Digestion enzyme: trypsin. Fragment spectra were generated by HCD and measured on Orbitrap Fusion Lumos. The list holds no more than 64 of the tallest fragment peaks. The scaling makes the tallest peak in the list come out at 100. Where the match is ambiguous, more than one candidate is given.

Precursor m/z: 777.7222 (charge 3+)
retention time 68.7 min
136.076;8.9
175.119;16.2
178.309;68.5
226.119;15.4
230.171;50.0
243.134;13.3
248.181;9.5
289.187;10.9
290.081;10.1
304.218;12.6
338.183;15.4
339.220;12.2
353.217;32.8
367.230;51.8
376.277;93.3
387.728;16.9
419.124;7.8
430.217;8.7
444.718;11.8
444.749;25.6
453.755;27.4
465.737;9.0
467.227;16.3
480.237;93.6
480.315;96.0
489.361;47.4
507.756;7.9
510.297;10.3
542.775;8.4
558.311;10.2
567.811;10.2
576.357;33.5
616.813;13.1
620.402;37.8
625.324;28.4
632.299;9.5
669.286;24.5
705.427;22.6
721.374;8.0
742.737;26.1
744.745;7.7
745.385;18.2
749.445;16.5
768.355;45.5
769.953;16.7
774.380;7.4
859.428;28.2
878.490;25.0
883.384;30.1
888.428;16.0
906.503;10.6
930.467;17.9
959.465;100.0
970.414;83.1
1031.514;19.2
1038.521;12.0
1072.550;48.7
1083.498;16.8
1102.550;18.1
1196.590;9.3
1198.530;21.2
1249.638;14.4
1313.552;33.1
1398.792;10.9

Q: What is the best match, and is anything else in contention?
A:
#1 (+229.16)-HLPQSNLNDISDVSDEYR [0.99]

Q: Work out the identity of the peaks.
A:
| m/z | ion |
|---|---|
| 136.076 | imm. Y |
| 175.119 | y1 |
| 230.171 | whole tag |
| 289.187 | b3++ |
| 338.183 | y2 |
| 353.217 | b4++ |
| 367.230 | b1 |
| 387.728 | b5-H2O++ |
| 444.749 | b6-H2O++ |
| 453.755 | b6++ |
| 467.227 | y3 |
| 480.315 | b2 |
| 510.297 | b7++ |
| 558.311 | b8-H2O++ |
| 669.286 | y5 |
| 705.427 | b4 |
| 768.355 | y6 |
| 883.384 | y7 |
| 906.503 | b6 |
| 970.414 | y8 |
| 1083.498 | y9 |
| 1198.530 | y10 |

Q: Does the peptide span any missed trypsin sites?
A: None present.